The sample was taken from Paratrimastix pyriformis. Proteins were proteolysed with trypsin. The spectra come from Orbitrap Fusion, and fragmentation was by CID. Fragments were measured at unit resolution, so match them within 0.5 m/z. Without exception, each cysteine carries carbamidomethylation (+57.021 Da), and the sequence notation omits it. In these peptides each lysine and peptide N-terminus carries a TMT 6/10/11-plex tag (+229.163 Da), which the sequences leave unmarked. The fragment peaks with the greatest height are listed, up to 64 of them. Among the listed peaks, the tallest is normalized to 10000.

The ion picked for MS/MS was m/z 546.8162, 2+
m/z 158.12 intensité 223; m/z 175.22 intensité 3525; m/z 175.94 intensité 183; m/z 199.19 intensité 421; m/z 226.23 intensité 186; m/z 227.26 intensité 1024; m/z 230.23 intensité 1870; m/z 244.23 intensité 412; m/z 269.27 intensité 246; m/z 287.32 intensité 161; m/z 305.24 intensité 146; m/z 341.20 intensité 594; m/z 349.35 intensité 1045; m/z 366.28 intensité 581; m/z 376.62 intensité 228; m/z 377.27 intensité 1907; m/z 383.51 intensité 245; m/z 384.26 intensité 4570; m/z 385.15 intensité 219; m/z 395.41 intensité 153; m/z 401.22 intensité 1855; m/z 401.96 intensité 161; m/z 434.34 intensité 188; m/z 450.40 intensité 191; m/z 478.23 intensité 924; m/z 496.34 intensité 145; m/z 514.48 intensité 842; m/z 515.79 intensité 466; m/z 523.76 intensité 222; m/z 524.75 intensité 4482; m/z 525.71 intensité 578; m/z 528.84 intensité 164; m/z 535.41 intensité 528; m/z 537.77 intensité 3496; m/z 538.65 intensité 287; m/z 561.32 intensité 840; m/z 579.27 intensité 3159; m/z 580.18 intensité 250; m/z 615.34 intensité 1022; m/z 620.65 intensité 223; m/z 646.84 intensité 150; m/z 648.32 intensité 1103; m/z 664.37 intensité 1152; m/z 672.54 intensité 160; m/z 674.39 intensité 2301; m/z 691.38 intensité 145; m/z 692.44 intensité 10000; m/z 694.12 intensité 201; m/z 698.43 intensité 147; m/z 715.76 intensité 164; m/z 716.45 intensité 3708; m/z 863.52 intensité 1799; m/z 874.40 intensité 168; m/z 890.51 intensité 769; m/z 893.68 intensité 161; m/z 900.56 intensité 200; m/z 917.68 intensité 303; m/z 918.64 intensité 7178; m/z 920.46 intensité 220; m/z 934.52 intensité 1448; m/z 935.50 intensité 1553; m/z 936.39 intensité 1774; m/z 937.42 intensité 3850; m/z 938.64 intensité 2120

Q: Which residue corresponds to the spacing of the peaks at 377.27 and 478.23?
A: The distance between the peaks is 100.96, which fits the residue mass of threonine (T), 101.05.

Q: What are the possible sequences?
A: FTTIPER
Reliability: 0.99
Close rivals: none in contention

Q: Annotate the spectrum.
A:
158.12: y1-NH3+
175.22: y1+
349.35: a1+
377.27: b1+
384.26: y3-NH3+
385.15: y3-NH3+ M+1
401.22: y3+
478.23: b2+
514.48: y4+
537.77: parent-H2O++
561.32: b3-H2O+
579.27: b3+
580.18: b3+ M+1
615.34: y5+
664.37: a4+
674.39: b4-H2O+
692.44: b4+
716.45: y6+
890.51: a6+
900.56: b6-H2O+
918.64: b6+

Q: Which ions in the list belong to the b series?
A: b1, b2, b3, b4 and b6.

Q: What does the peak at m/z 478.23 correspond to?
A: The peak at m/z 478.23 is b2+: the first 2 residues (FT), charge 1+.

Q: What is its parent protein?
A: Phosphoserine aminotransferase (PAPYR_1542, A0ABQ8URU9), residues 132 to 138.